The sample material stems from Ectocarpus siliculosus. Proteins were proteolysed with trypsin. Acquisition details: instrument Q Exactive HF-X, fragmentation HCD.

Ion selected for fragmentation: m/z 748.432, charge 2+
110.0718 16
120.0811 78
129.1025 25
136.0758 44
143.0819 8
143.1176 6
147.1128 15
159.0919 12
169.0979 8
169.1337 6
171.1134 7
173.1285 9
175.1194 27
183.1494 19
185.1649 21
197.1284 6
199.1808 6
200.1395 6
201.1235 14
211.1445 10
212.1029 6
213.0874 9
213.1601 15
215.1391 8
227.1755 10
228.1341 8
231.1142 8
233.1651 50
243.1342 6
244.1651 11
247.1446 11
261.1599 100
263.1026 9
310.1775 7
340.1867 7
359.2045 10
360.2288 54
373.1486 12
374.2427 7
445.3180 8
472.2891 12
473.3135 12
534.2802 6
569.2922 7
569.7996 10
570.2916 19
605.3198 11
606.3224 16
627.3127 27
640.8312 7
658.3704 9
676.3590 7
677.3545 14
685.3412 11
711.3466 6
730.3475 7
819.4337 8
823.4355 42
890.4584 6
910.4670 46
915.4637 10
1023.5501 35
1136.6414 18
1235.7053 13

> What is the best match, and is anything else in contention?
  LFVILSPVGPYYK (prob. 99%)

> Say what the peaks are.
[(261.1599, "b2+"), (120.0811, "immonium F"), (360.2288, "b3+"), (233.1651, "a2+"), (910.4670, "y8+"), (136.0758, "immonium Y"), (823.4355, "y7+"), (1023.5501, "y9+"), (627.3127, "y5+"), (129.1025, "y1-H2O+"), (185.1649, "int(VI-CO)"), (570.2916, "y4+"), (1136.6414, "y10+"), (213.1601, "int(VI)"), (147.1128, "y1+"), (201.1235, "int(LS)"), (1235.7053, "y11+"), (473.3135, "b4+"), (247.1446, "int(FV)"), (227.1755, "int(IL)"), (173.1285, "int(LS-CO)"), (445.3180, "a4+"), (310.1775, "y2+"), (197.1284, "int(PV)"), (199.1808, "int(IL-CO)"), (169.1337, "int(PV-CO)")]

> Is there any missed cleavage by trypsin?
No.

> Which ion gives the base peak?
The peak at m/z 261.1599 is the ion b2+, which here means the first 2 residues (LF), charge 1+.

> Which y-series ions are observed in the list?
y1, y2, y4, y5, y7, y8, y9, y10 and y11.

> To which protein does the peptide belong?
Branched-chain-amino-acid aminotransferase (BCAT3, D8LT77), residues 244 to 256.